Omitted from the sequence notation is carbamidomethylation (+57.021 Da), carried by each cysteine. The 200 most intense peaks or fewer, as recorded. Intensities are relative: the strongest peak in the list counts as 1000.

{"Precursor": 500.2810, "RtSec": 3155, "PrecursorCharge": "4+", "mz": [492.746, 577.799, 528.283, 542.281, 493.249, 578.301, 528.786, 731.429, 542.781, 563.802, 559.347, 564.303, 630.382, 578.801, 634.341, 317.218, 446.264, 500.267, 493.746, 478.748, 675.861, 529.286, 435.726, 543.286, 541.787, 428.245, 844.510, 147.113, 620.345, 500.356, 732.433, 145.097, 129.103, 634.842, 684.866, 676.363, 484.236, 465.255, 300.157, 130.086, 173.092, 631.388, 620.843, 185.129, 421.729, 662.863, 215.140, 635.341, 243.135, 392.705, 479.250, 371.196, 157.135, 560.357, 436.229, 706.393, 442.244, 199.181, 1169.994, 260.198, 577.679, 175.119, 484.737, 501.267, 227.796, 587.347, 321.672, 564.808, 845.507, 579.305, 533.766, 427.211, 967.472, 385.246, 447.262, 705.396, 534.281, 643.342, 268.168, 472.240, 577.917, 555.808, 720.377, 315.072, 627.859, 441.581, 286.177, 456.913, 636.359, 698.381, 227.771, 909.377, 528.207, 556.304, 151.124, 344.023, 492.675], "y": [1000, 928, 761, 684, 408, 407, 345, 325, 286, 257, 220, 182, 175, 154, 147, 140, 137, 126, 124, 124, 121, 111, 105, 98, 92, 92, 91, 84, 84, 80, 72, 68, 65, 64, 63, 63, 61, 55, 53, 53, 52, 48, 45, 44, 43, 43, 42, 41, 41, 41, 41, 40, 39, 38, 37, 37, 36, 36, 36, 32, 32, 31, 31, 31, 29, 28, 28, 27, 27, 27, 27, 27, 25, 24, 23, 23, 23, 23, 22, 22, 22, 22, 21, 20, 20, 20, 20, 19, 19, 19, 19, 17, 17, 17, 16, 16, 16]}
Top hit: AERREVENVAITALEGLK
Est. probability: 0.99
Molecular formula: C85H148N26O29 | Error: +2.2 ppm | Bond coverage: 12 of 17 | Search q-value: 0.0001 | Species: Mus musculus
Annotated peaks:
m/z 129.103: y1-H2O
m/z 130.086: y1-NH3
m/z 147.113: y1
m/z 157.135: internal AI-CO
m/z 173.092: a2
m/z 185.129: internal AI
m/z 215.140: internal IT
m/z 243.135: internal LE
m/z 260.198: y2
m/z 268.168: internal AIT-H2O
m/z 286.177: internal AIT
m/z 300.157: internal LEG
m/z 317.218: y3
m/z 321.672: b5++
m/z 385.246: internal VAIT
m/z 427.211: b7-NH3++
m/z 428.245: y4-H2O
m/z 435.726: b7++
m/z 436.229: b7++ M+1
m/z 446.264: y4
m/z 456.913: b12+++
m/z 484.236: b8-NH3++
m/z 484.737: b8-NH3++ M+1
m/z 492.746: b8++
m/z 493.249: b8++ M+1
m/z 493.746: b8++ M+2
m/z 533.766: b9-NH3++
m/z 542.281: b9++
m/z 542.781: b9++ M+1
m/z 543.286: b9++ M+2
m/z 559.347: y5
m/z 577.799: b10++
m/z 578.301: b10++ M+1
m/z 578.801: b10++ M+2
m/z 579.305: b10++ M+3
m/z 620.345: y12-H2O++
m/z 620.843: y12-H2O++ M+1
m/z 630.382: y6
m/z 631.388: y6 M+1
m/z 634.341: b11++
m/z 634.842: b11++ M+1
m/z 635.341: b11++ M+2
m/z 675.861: b12-H2O++
m/z 676.363: b12-H2O++ M+1
m/z 684.866: b12++
m/z 720.377: b13++
m/z 731.429: y7
m/z 732.433: y7 M+1
m/z 844.510: y8
m/z 845.507: y8 M+1

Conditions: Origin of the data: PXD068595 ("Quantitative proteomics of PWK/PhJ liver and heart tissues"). The material is from Mus musculus. Sample conditions: strain: PWK/PhJ; material: heart. Protease: trypsin. Peptides were fragmented with HCD and the spectra were recorded on Orbitrap Exploris 480.